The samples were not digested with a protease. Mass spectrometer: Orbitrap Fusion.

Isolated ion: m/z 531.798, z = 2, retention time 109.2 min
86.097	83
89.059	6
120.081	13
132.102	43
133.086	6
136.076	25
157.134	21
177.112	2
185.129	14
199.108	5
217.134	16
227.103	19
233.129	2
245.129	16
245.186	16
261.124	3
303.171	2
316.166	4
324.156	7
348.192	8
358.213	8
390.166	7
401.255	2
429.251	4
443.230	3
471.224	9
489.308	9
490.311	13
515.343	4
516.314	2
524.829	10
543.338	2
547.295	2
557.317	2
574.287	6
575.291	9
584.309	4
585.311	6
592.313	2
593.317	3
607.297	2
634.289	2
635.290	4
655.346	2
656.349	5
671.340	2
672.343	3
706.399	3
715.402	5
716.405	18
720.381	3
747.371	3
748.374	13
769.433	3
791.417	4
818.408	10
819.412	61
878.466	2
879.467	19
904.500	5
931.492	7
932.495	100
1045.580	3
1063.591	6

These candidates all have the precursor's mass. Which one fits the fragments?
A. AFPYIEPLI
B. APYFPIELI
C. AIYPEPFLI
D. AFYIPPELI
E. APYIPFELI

Candidate C, AIYPEPFLI.

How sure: very high
Peak labels: 86.097: imm(L/I); 120.081: imm(F); 132.102: y1; 136.076: imm(Y); 157.134: a2; 185.129: b2; 245.186: y2; 324.156: int. PEP; 348.192: b3; 358.213: int. PFL; 390.166: int. YPE; 471.224: int. PEPF; 489.308: y4; 574.287: b5; 584.309: int. PEPFL; 671.340: b6; 715.402: y6; 818.408: b7; 878.466: y7; 931.492: b8